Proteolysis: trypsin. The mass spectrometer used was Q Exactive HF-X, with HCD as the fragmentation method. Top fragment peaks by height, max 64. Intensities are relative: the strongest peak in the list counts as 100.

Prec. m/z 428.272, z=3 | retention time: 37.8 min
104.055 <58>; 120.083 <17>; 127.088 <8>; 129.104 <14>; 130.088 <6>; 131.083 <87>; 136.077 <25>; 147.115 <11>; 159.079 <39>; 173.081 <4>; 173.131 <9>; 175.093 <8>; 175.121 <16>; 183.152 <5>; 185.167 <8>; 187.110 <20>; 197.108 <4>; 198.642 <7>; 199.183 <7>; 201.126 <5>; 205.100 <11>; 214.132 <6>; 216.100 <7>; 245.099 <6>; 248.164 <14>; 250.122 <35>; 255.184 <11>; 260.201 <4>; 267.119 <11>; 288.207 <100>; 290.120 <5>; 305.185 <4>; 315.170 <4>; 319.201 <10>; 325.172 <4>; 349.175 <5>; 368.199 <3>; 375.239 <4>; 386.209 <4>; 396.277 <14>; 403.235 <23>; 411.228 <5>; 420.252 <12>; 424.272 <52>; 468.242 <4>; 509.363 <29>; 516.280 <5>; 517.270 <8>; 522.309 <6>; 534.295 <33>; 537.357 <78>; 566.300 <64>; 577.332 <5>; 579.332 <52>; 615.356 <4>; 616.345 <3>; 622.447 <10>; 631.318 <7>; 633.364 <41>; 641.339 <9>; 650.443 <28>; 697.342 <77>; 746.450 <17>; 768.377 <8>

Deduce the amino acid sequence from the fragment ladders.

The precursor has m/z 428.272 and charge 3+, which gives a neutral mass of 1281.794 Da.

y series read C-terminus first; origin at water plus a proton (19.018):
y1 147.115: +128.097 = K
y2 248.164: +101.049 = T
y3 319.201: +71.037 = A
y4 420.252: +101.051 = T
y5 534.295: +114.043 = N
y6 633.364: +99.069 = V
y7 746.450: +113.086 = L/I
Subtracting the last y ion from MH+: 536.35 = an open gap

In the b series, reading runs from the N-terminus and begins at a proton (1.007):
b2 214.132: +213.125 = maybe G + R, or N + V; order not shown
b4 424.272: +210.140 = maybe L/I + P; order not shown
b5 537.357: +113.085 = L/I
b6 650.443: +113.086 = L/I

So far the sequence reads [213.125][210.140]LLVNTATK, with masses in place of the unread parts. Read L as L or I.

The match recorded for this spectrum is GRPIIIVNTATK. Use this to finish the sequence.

GR accounts for the 213.125 gap (calc. 213.123).
PI accounts for the 210.140 gap (calc. 210.137).
Total: 1281.777 Da calculated, 1281.794 Da from the precursor.

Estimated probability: 99%
Peak identities:
- 129.104: y1-H2O
- 130.088: y1-NH3
- 147.115: y1
- 197.108: b2-NH3
- 214.132: b2
- 248.164: y2
- 315.170: int VNT
- 319.201: y3
- 386.209: int VNTA
- 396.277: a4
- 420.252: y4
- 424.272: b4
- 509.363: a5
- 516.280: y5-H2O
- 517.270: y5-NH3
- 534.295: y5
- 537.357: b5
- 615.356: y6-H2O
- 622.447: a6
- 633.364: y6
- 650.443: b6
- 746.450: y7
Likely co-fragmented peptide: SAMYDLR (2+, m/z 428.21): b2 159.079, y1 175.121, y2 288.207, b3 290.120, y3 403.235, y4 566.300, y5 697.342, y6 768.377